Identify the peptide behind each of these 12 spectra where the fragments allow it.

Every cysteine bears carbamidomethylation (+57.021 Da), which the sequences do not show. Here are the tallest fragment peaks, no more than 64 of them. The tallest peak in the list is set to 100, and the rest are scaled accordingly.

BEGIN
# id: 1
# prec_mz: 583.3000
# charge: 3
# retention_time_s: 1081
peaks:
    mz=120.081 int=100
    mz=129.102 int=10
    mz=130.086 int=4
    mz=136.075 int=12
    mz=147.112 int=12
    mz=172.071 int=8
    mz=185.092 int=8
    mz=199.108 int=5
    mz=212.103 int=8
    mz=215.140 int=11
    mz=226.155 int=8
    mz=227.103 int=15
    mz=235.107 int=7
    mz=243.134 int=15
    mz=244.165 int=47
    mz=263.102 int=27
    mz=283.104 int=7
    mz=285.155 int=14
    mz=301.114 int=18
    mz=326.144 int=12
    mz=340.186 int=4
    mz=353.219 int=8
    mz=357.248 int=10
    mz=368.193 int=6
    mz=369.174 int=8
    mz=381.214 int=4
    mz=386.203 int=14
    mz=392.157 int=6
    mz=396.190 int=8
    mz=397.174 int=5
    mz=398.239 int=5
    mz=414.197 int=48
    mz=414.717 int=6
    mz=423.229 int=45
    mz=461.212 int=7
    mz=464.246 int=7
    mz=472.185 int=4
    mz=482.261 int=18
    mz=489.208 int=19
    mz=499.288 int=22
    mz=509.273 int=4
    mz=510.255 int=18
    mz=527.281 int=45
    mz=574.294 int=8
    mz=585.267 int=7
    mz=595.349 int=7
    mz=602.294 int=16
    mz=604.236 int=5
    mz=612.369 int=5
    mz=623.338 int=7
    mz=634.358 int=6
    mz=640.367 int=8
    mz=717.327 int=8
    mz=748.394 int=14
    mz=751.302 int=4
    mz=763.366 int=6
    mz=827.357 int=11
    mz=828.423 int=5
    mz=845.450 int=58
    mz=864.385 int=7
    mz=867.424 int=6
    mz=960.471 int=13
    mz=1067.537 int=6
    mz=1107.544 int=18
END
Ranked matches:
1) IEGNLIFDPNNYLPK as its M+1 isotope (0.90)
Calculated monoisotopic mass: 1745.8988 Da
Observed mass: 1746.878 Da (M+1 peak)
Annotated peaks: 120.081 immonium F; 129.102 y1-H2O; 130.086 y1-NH3; 136.075 immonium Y; 147.112 y1; 172.071 GN internal; 212.103 PN internal; 215.140 a2; 226.155 y2-H2O; 235.107 FD-CO internal; 243.134 b2; 244.165 y2; 263.102 FD internal; 283.104 EGN-H2O internal; 285.155 GNL internal; 301.114 EGN internal; 326.144 PNN internal; 357.248 y3; 386.203 a4; 392.157 NNY internal; 396.190 b4-H2O; 397.174 b4-NH3; 398.239 GNLI internal; 414.197 b4; 414.717 y7-NH3²⁺; 423.229 y7²⁺; 489.208 PNNY internal; 499.288 a5; 509.273 b5-H2O; 510.255 b5-NH3; 527.281 b5; 602.294 PNNYL internal; 612.369 a6; 623.338 b6-NH3; 634.358 y5; 640.367 b6; 748.394 y6; 828.423 y7-NH3; 845.450 y7; 960.471 y8; 1107.544 y9

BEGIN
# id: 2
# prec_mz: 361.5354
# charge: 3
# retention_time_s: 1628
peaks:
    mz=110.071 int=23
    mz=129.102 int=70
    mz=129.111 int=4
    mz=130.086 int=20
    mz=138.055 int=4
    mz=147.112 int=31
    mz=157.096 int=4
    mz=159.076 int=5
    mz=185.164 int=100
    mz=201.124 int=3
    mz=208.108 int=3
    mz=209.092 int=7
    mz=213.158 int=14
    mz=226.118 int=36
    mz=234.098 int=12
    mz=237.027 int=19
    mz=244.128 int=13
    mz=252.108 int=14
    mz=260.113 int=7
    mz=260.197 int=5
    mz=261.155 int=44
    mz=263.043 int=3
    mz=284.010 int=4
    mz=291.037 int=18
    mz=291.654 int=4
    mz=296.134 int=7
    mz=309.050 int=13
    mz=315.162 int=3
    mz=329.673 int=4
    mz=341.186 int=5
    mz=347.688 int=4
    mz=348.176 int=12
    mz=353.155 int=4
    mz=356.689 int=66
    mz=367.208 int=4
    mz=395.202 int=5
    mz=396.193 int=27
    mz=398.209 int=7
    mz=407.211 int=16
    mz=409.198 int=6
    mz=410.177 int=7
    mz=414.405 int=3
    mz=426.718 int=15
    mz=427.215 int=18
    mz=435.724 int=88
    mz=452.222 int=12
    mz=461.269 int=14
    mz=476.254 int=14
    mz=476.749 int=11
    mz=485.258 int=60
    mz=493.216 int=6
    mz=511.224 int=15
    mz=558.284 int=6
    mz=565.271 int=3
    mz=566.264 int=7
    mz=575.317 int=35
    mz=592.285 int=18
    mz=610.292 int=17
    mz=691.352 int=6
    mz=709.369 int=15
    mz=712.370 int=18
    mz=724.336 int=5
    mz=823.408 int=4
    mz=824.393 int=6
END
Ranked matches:
1) IVGTHNTVNK (0.99)
Calculated monoisotopic mass: 1081.5880 Da
Observed mass: 1081.584 Da
Annotated peaks: 110.071 immonium H; 129.102 y1-H2O; 130.086 y1-NH3; 147.112 y1; 157.096 VG internal; 159.076 GT internal; 185.164 a2; 201.124 TV internal; 213.158 b2; 244.128 y2-NH3; 252.108 HN internal; 261.155 y2; 296.134 GTH internal; 347.688 y6-H2O²⁺; 348.176 y6-NH3²⁺; 353.155 THN internal; 356.689 y6²⁺; 395.202 VGTH internal; 398.209 y7-H2O²⁺; 407.211 y7²⁺; 410.177 GTHN internal; 426.718 y8-H2O²⁺; 427.215 y8-NH3²⁺; 435.724 y8²⁺; 452.222 HNTV internal; 461.269 y4; 476.254 y9-H2O²⁺; 476.749 y9-NH3²⁺; 485.258 y9²⁺; 558.284 y5-NH3; 575.317 y5; 712.370 y6

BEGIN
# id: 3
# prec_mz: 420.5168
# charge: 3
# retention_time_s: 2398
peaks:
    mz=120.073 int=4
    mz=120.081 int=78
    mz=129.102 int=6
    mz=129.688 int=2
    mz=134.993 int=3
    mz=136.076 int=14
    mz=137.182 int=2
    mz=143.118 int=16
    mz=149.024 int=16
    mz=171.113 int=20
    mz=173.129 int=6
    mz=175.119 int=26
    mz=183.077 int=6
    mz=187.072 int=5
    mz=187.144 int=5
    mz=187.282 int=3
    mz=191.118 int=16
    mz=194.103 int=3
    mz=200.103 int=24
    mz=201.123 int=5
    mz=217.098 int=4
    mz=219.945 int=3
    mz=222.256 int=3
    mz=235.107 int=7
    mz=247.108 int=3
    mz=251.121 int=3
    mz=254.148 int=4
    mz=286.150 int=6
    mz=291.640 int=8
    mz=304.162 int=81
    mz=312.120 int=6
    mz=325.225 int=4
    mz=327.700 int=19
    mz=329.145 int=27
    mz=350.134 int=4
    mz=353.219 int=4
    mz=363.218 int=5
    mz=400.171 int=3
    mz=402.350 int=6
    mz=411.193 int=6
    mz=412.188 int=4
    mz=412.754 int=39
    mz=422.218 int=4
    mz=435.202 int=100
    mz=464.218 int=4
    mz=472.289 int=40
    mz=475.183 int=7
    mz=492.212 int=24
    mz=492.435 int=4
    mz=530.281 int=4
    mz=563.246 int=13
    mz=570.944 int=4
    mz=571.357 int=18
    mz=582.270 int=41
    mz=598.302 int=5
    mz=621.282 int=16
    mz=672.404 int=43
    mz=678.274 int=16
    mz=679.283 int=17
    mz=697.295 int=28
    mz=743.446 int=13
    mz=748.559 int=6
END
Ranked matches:
1) AQEYADFMER (0.99)
Calculated monoisotopic mass: 1258.5288 Da
Observed mass: 1258.529 Da
Annotated peaks: 120.081 immonium F; 136.076 immonium Y; 175.119 y1; 183.077 b2-NH3; 187.072 AD internal; 200.103 b2; 235.107 YA internal; 286.150 y2-H2O; 291.640 y4²⁺; 304.162 y2; 312.120 b3-NH3; 329.145 b3; 350.134 YAD internal; 435.202 y3; 464.218 a4; 475.183 b4-NH3; 492.212 b4; 563.246 b5; 582.270 y4; 678.274 b6; 679.283 y5-H2O; 697.295 y5

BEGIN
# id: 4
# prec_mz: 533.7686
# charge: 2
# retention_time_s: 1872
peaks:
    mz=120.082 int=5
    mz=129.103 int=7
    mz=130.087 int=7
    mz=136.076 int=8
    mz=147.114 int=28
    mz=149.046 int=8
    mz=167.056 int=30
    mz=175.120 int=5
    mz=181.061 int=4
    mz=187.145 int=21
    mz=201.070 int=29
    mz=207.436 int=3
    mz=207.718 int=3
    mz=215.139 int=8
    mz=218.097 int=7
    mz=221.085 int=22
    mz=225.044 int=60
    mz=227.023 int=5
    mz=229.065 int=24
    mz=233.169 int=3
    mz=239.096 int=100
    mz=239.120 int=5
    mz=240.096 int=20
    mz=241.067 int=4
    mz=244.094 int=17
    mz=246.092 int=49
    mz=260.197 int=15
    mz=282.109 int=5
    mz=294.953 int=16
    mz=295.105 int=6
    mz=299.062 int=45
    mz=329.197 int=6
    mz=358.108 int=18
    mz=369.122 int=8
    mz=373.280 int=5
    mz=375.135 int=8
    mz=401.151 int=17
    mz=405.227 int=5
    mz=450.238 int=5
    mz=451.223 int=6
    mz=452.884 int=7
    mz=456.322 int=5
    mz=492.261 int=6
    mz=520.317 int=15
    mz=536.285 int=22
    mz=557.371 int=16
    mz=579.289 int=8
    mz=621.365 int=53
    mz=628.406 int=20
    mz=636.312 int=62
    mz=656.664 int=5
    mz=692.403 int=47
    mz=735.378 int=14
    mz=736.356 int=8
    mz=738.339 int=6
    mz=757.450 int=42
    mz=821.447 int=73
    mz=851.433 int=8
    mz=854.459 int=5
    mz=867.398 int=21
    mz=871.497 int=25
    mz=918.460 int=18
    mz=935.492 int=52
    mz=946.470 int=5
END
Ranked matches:
1) MNEATM[Oxidation]LLK (0.99)
Calculated monoisotopic mass: 1065.5199 Da
Observed mass: 1065.523 Da
Annotated peaks: 129.103 y1-H2O; 130.087 y1-NH3; 147.114 y1; 218.097 a2; 229.065 b2-NH3; 246.092 b2; 260.197 y2; 358.108 b3-NH3; 373.280 y3; 375.135 b3; 456.322 y4-CH4SO; 520.317 y4; 557.371 y5-CH4SO; 621.365 y5; 628.406 y6-CH4SO; 692.403 y6; 757.450 y7-CH4SO; 821.447 y7; 871.497 y8-CH4SO; 918.460 y8-NH3; 935.492 y8

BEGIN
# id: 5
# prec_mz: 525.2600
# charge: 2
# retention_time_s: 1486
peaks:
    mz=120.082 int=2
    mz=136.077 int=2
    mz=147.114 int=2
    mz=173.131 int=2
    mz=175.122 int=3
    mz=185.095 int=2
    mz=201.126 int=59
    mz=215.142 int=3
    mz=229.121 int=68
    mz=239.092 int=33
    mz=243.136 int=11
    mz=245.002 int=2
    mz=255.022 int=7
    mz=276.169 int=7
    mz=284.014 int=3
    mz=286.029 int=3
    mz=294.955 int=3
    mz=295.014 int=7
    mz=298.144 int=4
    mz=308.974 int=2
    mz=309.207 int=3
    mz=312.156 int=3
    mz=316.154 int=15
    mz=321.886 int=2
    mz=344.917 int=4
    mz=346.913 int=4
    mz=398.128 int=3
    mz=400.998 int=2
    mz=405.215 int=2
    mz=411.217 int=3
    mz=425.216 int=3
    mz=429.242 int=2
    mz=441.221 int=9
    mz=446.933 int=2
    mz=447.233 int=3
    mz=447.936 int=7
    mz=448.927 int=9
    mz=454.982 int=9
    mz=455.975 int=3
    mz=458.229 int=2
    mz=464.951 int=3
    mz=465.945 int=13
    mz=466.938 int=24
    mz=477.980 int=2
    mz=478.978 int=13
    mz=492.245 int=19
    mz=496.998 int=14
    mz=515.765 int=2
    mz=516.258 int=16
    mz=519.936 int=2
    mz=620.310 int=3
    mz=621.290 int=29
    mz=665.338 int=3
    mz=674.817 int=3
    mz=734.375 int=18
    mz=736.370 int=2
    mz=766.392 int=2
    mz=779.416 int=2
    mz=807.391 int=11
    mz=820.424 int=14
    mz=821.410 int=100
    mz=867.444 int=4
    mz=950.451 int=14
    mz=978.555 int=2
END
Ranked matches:
1) VESLESQ[Deamidated]TR (0.99)
Calculated monoisotopic mass: 1048.5037 Da
Observed mass: 1048.505 Da
Annotated peaks: 175.122 y1; 201.126 a2; 215.142 LE-CO internal; 229.121 b2; 243.136 LE internal; 276.169 y2; 298.144 b3-H2O; 316.154 b3; 405.215 y3; 429.242 b4; 492.245 y4; 516.258 p-H2O²⁺; 621.290 y5; 734.375 y6; 821.410 y7; 950.451 y8

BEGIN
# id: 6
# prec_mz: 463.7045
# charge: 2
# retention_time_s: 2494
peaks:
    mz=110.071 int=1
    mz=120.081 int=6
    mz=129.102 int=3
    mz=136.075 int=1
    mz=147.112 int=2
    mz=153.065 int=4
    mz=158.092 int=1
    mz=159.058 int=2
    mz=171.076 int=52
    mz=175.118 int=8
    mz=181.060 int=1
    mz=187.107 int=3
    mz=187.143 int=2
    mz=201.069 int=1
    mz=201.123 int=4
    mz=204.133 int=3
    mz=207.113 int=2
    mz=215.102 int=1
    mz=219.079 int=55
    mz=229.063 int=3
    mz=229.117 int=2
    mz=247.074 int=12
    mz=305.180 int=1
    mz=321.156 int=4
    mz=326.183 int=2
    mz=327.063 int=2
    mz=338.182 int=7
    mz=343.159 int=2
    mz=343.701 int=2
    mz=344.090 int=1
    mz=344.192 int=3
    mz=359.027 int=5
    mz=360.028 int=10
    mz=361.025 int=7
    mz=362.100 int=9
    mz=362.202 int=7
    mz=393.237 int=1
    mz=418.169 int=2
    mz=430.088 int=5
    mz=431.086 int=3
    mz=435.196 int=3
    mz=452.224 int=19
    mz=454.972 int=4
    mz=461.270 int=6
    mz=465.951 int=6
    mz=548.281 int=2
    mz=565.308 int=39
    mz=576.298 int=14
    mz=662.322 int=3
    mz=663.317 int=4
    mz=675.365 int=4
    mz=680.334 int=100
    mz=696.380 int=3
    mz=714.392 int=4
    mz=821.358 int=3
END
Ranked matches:
1) DMDLNYR (0.99)
Calculated monoisotopic mass: 925.3964 Da
Observed mass: 925.394 Da
Annotated peaks: 136.075 immonium Y; 158.092 y1-NH3; 175.118 y1; 201.123 DL-CO internal; 219.079 a2; 229.063 b2-H2O; 229.117 DL internal; 247.074 b2; 321.156 y2-NH3; 338.182 y2; 343.159 DLN internal; 344.090 b3-H2O; 362.100 b3; 435.196 y3-NH3; 452.224 y3; 548.281 y4-NH3; 565.308 y4; 662.322 y5-H2O; 680.334 y5

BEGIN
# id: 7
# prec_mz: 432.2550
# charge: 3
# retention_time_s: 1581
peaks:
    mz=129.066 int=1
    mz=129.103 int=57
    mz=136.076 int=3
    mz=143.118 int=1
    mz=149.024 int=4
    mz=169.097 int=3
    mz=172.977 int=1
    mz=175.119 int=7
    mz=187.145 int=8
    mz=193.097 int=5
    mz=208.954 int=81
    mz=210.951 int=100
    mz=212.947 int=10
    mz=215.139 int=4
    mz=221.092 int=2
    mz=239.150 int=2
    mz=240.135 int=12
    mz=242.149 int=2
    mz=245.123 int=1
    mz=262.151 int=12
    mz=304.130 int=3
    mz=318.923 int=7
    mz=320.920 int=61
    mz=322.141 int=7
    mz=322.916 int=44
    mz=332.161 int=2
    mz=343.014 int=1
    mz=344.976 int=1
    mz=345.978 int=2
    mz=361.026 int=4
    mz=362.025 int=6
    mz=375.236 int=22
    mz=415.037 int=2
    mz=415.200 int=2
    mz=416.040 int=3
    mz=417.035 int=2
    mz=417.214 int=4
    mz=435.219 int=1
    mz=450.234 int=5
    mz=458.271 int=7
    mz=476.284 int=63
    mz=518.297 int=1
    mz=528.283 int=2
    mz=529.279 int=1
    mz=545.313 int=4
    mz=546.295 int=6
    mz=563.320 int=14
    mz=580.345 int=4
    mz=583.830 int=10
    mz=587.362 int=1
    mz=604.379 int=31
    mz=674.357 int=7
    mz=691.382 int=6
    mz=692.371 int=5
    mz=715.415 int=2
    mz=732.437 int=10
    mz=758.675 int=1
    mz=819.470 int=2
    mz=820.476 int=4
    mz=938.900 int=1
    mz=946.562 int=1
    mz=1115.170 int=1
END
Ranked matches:
1) KGYTLQKTLSR (0.99)
Calculated monoisotopic mass: 1293.7405 Da
Observed mass: 1293.743 Da
Annotated peaks: 136.076 immonium Y; 169.097 b2-NH3; 175.119 y1; 245.123 y2-NH3; 262.151 y2; 304.130 GYT-H2O internal; 322.141 GYT internal; 332.161 b3-NH3; 375.236 y3; 450.234 b4; 458.271 y4-H2O; 476.284 y4; 545.313 b5-H2O; 546.295 b5-NH3; 563.320 b5; 583.830 y10²⁺; 604.379 y5; 674.357 b6-NH3; 691.382 b6; 715.415 y6-NH3; 732.437 y6; 819.470 b7; 946.562 y8

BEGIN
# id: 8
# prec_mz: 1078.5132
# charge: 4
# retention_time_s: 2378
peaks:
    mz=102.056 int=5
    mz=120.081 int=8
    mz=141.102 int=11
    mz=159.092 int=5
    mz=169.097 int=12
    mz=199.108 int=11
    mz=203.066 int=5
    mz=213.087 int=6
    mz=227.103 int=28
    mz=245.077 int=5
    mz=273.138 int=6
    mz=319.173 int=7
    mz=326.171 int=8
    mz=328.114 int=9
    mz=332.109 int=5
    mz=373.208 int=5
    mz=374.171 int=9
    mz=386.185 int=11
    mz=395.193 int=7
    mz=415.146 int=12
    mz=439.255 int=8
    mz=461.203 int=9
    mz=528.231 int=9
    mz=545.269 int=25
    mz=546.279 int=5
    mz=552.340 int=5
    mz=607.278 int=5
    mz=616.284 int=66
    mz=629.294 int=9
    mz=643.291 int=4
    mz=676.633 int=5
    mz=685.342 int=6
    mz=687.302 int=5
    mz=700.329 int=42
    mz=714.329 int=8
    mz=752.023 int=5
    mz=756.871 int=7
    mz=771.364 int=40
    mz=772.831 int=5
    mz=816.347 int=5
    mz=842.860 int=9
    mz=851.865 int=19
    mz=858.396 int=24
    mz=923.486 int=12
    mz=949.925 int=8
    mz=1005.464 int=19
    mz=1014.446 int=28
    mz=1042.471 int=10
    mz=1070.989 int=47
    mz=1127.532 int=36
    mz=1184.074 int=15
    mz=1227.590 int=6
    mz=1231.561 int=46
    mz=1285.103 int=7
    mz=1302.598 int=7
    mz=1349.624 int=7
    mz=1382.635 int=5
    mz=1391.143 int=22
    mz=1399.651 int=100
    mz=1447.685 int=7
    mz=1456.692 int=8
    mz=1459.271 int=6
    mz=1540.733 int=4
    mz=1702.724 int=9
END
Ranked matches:
1) YRLHDNQN[Deamidated]GWSGDSAPVELILSDETLPAPEFSPEPESGR (0.80)
2) YRLHDN[Deamidated]QNGWSGDSAPVELILSDETLPAPEFSPEPESGR (0.10)
3) YRLHDNQ[Deamidated]NGWSGDSAPVELILSDETLPAPEFSPEPESGR (0.05)
Positional isomers that this scan does not fully resolve.
Observed mass: 4310.024 Da
Annotated peaks for the first candidate: 102.056 immonium E; 120.081 immonium F; 141.102 AP-CO internal; 159.092 immonium W; 169.097 AP internal; 199.108 PE-CO internal; 203.066 DS internal; 227.103 PE internal; 245.077 DE internal; 273.138 y5²⁺; 319.173 y3; 326.171 PVE internal; 332.109 SDE internal; 374.171 PEF internal; 386.185 y7²⁺; 395.193 PAPE internal; 439.255 PVEL internal; 461.203 PEFS internal; 545.269 y5; 552.340 PVELI internal; 607.278 y11-H2O²⁺; 616.284 y11²⁺; 629.294 PAPEFS internal; 643.291 b10²⁺; 676.633 b18³⁺; 685.342 b5; 687.302 PEFSPE internal; 700.329 y13²⁺; 714.329 b19³⁺; 752.023 b20³⁺; 756.871 y14²⁺; 771.364 y7; 772.831 b13²⁺; 816.347 b14²⁺; 842.860 b15-H2O²⁺; 851.865 b15²⁺; 858.396 y8; 949.925 b17²⁺; 1005.464 y9; 1014.446 b18²⁺; 1042.471 b8; 1070.989 b19²⁺; 1127.532 b20²⁺; 1184.074 b21²⁺; 1227.590 b22²⁺; 1231.561 y11; 1285.103 b23²⁺; 1302.598 y12; 1349.624 b24²⁺; 1382.635 y13-NH3; 1391.143 b25-H2O²⁺; 1399.651 y13; 1447.685 b26-H2O²⁺; 1456.692 b26²⁺; 1540.733 b28²⁺; 1702.724 b15

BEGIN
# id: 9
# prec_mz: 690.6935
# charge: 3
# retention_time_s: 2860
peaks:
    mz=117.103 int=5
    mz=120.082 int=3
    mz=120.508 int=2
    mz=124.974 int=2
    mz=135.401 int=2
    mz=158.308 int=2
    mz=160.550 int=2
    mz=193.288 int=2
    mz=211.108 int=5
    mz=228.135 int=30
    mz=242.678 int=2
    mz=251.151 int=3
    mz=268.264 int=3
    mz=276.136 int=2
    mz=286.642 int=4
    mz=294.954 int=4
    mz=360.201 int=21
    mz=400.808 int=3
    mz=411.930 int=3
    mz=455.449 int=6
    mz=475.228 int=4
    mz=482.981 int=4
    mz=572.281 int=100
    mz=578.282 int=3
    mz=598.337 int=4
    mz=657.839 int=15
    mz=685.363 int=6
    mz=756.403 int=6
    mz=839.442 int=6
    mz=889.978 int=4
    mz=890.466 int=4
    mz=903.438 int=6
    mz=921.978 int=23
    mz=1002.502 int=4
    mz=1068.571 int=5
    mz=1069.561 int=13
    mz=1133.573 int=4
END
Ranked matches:
1) VQFQALHLMVM[Oxidation]ALPDANR (0.90)
Calculated monoisotopic mass: 2069.0550 Da
Observed mass: 2069.059 Da
Annotated peaks: 120.082 immonium F; 211.108 b2-NH3; 228.135 b2; 251.151 LH internal; 276.136 QF internal; 286.642 y5²⁺; 360.201 y3; 475.228 y4; 572.281 y5; 657.839 b11²⁺; 685.363 y6; 756.403 y7; 839.442 y15-H2O²⁺; 889.978 y16-CH4SO²⁺; 903.438 y8; 921.978 y16²⁺; 1002.502 y9; 1068.571 b9

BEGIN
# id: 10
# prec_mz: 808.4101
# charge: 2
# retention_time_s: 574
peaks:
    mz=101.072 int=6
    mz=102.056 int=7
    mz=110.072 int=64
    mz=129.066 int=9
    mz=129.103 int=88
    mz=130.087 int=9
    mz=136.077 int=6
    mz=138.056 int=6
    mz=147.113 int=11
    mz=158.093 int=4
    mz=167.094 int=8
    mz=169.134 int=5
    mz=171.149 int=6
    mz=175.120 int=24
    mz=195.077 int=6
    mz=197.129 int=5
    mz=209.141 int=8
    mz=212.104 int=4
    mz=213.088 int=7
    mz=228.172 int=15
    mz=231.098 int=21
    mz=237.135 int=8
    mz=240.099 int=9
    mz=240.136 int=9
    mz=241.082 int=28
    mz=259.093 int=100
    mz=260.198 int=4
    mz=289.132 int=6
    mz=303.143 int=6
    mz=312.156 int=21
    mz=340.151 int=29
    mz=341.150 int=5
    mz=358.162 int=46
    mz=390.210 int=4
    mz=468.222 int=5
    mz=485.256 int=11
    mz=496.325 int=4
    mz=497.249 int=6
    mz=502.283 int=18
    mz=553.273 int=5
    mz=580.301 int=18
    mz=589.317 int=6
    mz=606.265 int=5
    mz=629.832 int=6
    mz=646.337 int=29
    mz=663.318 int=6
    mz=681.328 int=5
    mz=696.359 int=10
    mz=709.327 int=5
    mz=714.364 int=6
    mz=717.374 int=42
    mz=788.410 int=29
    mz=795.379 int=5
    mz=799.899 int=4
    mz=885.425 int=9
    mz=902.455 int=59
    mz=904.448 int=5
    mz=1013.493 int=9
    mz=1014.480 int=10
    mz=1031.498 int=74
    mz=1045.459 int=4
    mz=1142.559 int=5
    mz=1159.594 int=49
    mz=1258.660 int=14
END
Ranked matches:
1) EEVVKENAAGSPVMR (0.99)
Calculated monoisotopic mass: 1614.8036 Da
Observed mass: 1614.806 Da
Annotated peaks: 101.072 AG-CO internal; 102.056 a1; 129.066 AG internal; 158.093 y1-NH3; 169.134 PV-CO internal; 175.120 y1; 197.129 PV internal; 228.172 VK internal; 231.098 a2; 241.082 b2-H2O; 259.093 b2; 289.132 y2-NH3; 340.151 b3-H2O; 358.162 b3; 485.256 y4-NH3; 502.283 y4; 580.301 y11²⁺; 589.317 y5; 629.832 y12²⁺; 646.337 y6; 696.359 b6-H2O; 714.364 b6; 717.374 y7; 788.410 y8; 799.899 p-NH3²⁺; 885.425 y9-NH3; 902.455 y9; 1013.493 y10-H2O; 1014.480 y10-NH3; 1031.498 y10; 1142.559 y11-NH3; 1159.594 y11; 1258.660 y12

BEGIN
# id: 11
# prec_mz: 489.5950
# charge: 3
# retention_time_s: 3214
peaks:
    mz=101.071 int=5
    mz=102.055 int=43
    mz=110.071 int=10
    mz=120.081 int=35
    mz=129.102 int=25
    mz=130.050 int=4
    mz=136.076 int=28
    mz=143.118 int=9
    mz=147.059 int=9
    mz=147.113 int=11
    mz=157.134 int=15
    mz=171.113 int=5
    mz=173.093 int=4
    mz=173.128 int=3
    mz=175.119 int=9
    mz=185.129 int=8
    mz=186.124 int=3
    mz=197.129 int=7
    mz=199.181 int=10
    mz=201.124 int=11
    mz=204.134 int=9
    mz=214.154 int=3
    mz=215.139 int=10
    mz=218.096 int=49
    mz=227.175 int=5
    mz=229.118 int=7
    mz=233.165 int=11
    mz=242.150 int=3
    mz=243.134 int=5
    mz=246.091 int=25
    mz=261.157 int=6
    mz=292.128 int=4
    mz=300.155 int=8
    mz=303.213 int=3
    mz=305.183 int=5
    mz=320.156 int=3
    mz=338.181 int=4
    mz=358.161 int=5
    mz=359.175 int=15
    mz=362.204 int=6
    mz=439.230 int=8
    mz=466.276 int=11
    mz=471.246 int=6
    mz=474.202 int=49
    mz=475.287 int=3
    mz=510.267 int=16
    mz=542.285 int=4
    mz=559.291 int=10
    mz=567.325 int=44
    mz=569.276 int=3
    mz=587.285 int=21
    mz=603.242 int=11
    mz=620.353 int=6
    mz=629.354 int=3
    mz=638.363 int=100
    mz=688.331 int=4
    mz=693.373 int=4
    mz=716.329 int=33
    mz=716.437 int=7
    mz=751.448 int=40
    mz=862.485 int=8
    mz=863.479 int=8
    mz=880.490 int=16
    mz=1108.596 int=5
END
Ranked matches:
1) [Carbamyl]-MALDIEIATYRK (0.99)
Calculated monoisotopic mass: 1465.7599 Da
Observed mass: 1465.763 Da
Annotated peaks: 102.055 immonium E; 129.102 y1-H2O; 136.076 immonium Y; 147.059 a1; 147.113 y1; 157.134 AL-CO internal; 173.093 AT internal; 185.129 AL internal; 201.124 LD-CO internal; 215.139 IE-CO internal; 218.096 a2; 229.118 LD internal; 243.134 IE internal; 246.091 b2; 300.155 ALD internal; 303.213 y2; 358.161 DIE internal; 359.175 b3; 466.276 y3; 471.246 LDIE internal; 474.202 b4; 559.291 a5; 567.325 y4; 569.276 b5-H2O; 587.285 b5; 620.353 y5-H2O; 638.363 y5; 688.331 a6; 716.329 b6; 751.448 y6; 862.485 y7-H2O; 880.490 y7; 1108.596 y9

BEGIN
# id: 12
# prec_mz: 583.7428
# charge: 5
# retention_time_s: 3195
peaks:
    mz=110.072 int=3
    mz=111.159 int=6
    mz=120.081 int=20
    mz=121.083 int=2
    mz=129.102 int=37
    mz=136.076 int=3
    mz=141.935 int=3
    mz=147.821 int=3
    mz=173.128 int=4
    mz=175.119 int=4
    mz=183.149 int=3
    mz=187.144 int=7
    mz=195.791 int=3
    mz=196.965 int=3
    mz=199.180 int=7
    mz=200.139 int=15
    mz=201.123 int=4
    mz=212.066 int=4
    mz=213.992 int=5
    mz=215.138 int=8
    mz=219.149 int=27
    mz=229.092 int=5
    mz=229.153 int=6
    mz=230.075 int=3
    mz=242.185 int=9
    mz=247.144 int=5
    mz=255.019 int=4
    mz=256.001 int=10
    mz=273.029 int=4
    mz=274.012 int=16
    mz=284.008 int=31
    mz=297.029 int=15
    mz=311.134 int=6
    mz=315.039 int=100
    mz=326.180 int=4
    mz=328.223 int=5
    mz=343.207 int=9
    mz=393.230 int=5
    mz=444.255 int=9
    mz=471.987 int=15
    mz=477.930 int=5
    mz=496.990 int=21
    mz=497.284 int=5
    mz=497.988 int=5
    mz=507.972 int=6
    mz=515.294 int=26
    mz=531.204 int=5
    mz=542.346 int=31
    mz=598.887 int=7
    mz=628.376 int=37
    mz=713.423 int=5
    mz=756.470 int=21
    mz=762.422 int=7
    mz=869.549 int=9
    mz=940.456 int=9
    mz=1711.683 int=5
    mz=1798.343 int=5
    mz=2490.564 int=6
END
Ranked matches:
1) VFKNPKFSILTVNNDITLLKLATPAR as its M+1 isotope (0.75)
2) VFKNPKFSILTVN[Deamidated]NDITLLKLATPAR (0.10)
3) VFKN[Deamidated]PKFSILTVNNDITLLKLATPAR (0.05)
Observed mass: 2913.678 Da (M+1 peak)
Annotated peaks for the first candidate: 120.081 immonium F; 121.083 immonium F M+1; 175.119 y1; 219.149 a2; 247.144 b2; 326.180 y3-NH3; 328.223 ILT internal; 343.207 y3; 444.255 y4; 497.284 y5-H2O; 515.294 y5; 542.346 y10²⁺; 598.887 y11²⁺; 628.376 y6; 713.423 y13²⁺; 756.470 y7; 869.549 y8

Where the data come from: Sample source (organism): Homo sapiens. The proteins underwent trypsin digestion. Ion dissociation was performed by HCD.